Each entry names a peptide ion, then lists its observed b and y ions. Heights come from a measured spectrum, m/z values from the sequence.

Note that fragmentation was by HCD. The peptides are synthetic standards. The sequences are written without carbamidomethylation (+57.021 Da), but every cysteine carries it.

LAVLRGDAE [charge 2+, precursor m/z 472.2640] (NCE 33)
(148.06) 15 = y1
(185.13) 35 = b2
(219.10) 5 = y2
(284.20) 5 = b3
(547.25) 12 = y5
(553.38) 2 = b5
(660.33) 46 = y6
(725.43) 19 = b7
(759.40) 100 = y7
(796.47) 7 = b8
(830.44) 74 = y8

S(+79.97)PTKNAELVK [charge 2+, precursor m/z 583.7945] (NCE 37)
(147.11) 100 = y1
(246.18) 47 = y2
(265.06) 6 = b2
(359.27) 16 = y3
(401.25) 4 = y7 2+
(451.77) 4 = y8 2+
(488.31) 8 = y4
(500.30) 16 = y9 2+
(559.34) 17 = y5
(673.39) 46 = y6
(801.48) 44 = y7
(808.32) 8 = b7
(902.53) 11 = y8
(921.41) 2 = b8

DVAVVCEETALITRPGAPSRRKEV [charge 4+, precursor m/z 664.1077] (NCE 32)
(118.09) 1 = y1
(188.12) 6 = y3 2+
(215.10) 51 = b2
(286.14) 69 = b3
(385.21) 20 = b4
(484.28) 2 = b5
(548.81) 3 = y10 2+
(551.00) 2 = y15 3+
(584.68) 6 = y16 3+
(627.69) 10 = y17 3+
(670.71) 18 = y18 3+
(677.39) 2 = y12 2+
(724.05) 94 = y19 3+
(733.93) 2 = y13 2+
(757.07) 100 = y20 3+
(790.10) 23 = y21 3+
(813.78) 29 = y22 3+
(825.99) 4 = y15 2+
(876.52) 6 = y16 2+
(941.04) 6 = y17 2+
(1005.56) 7 = y18 2+
(1085.57) 7 = y19 2+
(1135.11) 2 = y20 2+

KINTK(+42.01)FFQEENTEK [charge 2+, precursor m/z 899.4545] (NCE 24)
(147.11) 18 = y1
(276.16) 17 = y2
(377.20) 15 = y3
(491.25) 19 = y4
(620.29) 24 = y5
(627.38) 42 = b5
(749.33) 38 = y6
(761.88) 30 = b12 2+
(774.45) 57 = b6
(835.41) 17 = y13 2+
(877.39) 62 = y7
(921.52) 40 = b7
(1024.46) 92 = y8
(1049.58) 19 = b8
(1171.53) 100 = y9
(1178.62) 18 = b9
(1307.66) 40 = b10
(1341.63) 43 = y10
(1442.68) 21 = y11
(1522.75) 17 = b12
(1556.72) 74 = y12
(1651.80) 16 = b13

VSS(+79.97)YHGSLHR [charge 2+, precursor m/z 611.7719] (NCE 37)
(175.12) 100 = y1
(187.11) 16 = b2
(312.18) 29 = y2
(425.26) 20 = y3
(569.32) 26 = y5
(706.37) 14 = y6

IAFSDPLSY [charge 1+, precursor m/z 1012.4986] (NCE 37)
(182.08) 32 = y1
(185.13) 100 = b2
(269.11) 81 = y2
(332.20) 19 = b3
(382.20) 15 = y3
(419.23) 8 = b4
(479.25) 55 = y4
(534.26) 11 = b5
(594.28) 2 = y5
(631.31) 8 = b6
(744.39) 1 = b7

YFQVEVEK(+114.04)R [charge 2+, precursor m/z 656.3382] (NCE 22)
(175.12) 9 = y1
(311.14) 31 = b2
(417.26) 17 = y2
(439.20) 60 = b3
(501.27) 54 = y7 2+
(538.27) 26 = b4
(546.30) 31 = y3
(574.81) 26 = y8 2+
(645.37) 40 = y4
(667.31) 16 = b5
(766.38) 11 = b6
(774.41) 100 = y5
(873.48) 80 = y6
(895.42) 5 = b7
(1001.54) 54 = y7
(1137.56) 5 = b8
(1148.61) 3 = y8

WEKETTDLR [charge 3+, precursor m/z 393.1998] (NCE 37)
(175.12) 21 = y1
(288.20) 100 = y2
(403.23) 14 = y3
(504.28) 7 = y4
(605.33) 9 = y5
(734.37) 9 = y6

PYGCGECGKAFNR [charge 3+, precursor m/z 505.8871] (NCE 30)
(175.12) 13 = y1
(261.12) 12 = b2
(289.16) 3 = y2
(318.14) 3 = b3
(318.18) 2 = y5 2+
(426.71) 8 = y7 2+
(436.23) 9 = y3
(478.18) 2 = b4
(491.23) 2 = y8 2+
(507.27) 21 = y4
(519.74) 13 = y9 2+
(535.20) 2 = b5
(599.76) 16 = y10 2+
(628.27) 100 = y11 2+
(635.36) 5 = y5
(664.24) 3 = b6
(692.38) 10 = y6
(709.80) 79 = y12 2+
(852.41) 12 = y7
(981.46) 2 = y8
(1038.48) 10 = y9

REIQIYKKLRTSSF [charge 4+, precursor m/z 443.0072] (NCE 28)
(166.09) 39 = y1
(253.12) 3 = y2
(264.15) 5 = b4 2+
(286.15) 12 = b2
(399.24) 16 = b3
(414.91) 1 = y10 3+
(443.61) 2 = b10 3+
(483.79) 6 = y8 2+
(506.30) 11 = b12 3+
(527.29) 16 = b4
(530.32) 8 = b8 2+
(535.31) 100 = b13 3+
(565.32) 17 = y9 2+
(597.30) 1 = y5
(621.86) 14 = y10 2+
(640.38) 4 = b5
(685.89) 2 = y11 2+
(710.38) 2 = y6
(803.44) 2 = b6
(838.48) 3 = y7

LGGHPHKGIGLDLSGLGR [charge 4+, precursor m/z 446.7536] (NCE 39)
(171.11) 19 = b2
(173.12) 2 = y3 2+
(175.12) 27 = y1
(228.13) 7 = b3
(232.14) 40 = y2
(243.14) 1 = b7 3+
(245.14) 2 = y5 2+
(345.22) 24 = y3
(364.20) 3 = b7 2+
(365.19) 24 = b4
(392.71) 7 = b8 2+
(402.25) 94 = y4
(449.26) 4 = b9 2+
(462.25) 3 = b5
(477.77) 7 = b10 2+
(489.28) 100 = y5
(534.31) 6 = b11 2+
(591.82) 15 = b12 2+
(599.30) 7 = b6
(602.36) 11 = y6
(648.36) 2 = b13 2+
(717.39) 4 = y7
(727.40) 5 = b7
(784.42) 6 = b8
(887.49) 2 = y9
(897.51) 1 = b9
(954.53) 3 = b10
(1182.64) 2 = b12

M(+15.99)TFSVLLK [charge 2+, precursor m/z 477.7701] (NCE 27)
(147.11) 33 = y1
(249.09) 35 = b2
(260.20) 31 = y2
(353.73) 4 = y6 2+
(373.28) 25 = y3
(396.16) 7 = b3
(472.35) 13 = y4
(559.38) 72 = y5
(582.26) 1 = b5
(695.34) 2 = b6
(706.45) 100 = y6
(807.50) 31 = y7

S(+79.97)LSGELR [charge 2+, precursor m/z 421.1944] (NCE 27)
(175.12) 21 = y1
(281.09) 9 = b2
(281.15) 2 = y5 2+
(288.20) 47 = y2
(368.12) 2 = b3
(417.25) 16 = y3
(474.27) 50 = y4
(561.30) 100 = y5
(674.38) 5 = y6

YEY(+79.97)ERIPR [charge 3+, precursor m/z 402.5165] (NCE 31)
(175.12) 10 = y1
(271.18) 14 = y4 2+
(272.17) 29 = y2
(293.11) 2 = b2
(335.70) 8 = y5 2+
(385.26) 8 = y3
(457.22) 60 = y6 2+
(521.74) 100 = y7 2+